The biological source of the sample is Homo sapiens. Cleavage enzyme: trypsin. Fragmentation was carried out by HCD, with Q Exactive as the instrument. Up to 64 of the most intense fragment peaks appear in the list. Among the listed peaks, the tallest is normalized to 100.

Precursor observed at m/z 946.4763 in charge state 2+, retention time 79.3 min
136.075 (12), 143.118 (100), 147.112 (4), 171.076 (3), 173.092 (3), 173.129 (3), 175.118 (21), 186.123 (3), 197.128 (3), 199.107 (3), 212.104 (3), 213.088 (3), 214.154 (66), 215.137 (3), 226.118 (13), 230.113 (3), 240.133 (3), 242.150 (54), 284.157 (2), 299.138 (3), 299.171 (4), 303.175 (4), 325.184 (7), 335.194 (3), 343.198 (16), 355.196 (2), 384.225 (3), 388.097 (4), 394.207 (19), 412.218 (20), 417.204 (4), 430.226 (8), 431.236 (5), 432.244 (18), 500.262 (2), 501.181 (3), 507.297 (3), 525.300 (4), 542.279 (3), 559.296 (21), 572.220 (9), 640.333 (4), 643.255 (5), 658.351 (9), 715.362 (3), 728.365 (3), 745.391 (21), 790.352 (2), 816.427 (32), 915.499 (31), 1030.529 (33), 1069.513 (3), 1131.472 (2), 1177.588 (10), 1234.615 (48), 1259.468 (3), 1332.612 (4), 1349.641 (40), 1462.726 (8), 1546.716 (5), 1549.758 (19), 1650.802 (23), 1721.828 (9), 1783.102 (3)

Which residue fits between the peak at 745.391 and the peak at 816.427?
The residue mass of alanine (A) is 71.037, which matches the gap of 71.036.

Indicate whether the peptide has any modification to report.
Yes, it bears carbamidomethylation on the N-terminus.

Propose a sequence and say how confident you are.
* (+57.02)-IATSLDGFDVASVQQQR [85%]

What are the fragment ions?
175.118 y1, 303.175 y2, 431.236 y3, 559.296 y4, 745.391 y6, 816.427 y7, 915.499 y8, 1030.529 y9, 1177.588 y10, 1349.641 y12, 1462.726 y13, 1549.758 y14, 1650.802 y15, 1721.828 y16, 242.150 b2, 343.198 b3, 430.226 b4, 658.351 b6, 715.362 b7, 1234.615 b12, 542.279 y4-NH3, 728.365 y6-NH3, 1332.612 y12-NH3, 325.184 b3-H2O, 412.218 b4-H2O, 525.300 b5-H2O, 640.333 b6-H2O, 143.118 a1, 214.154 a2, 173.092 int AT

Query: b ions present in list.
b2, b3, b4, b6, b7 and b12.

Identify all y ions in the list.
y1, y2, y3, y4, y6, y7, y8, y9, y10, y12, y13, y14, y15 and y16.

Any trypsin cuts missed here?
Missed sites: 0.

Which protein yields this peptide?
Perilipin-3 (PLIN3, O60664), residues 214 to 230.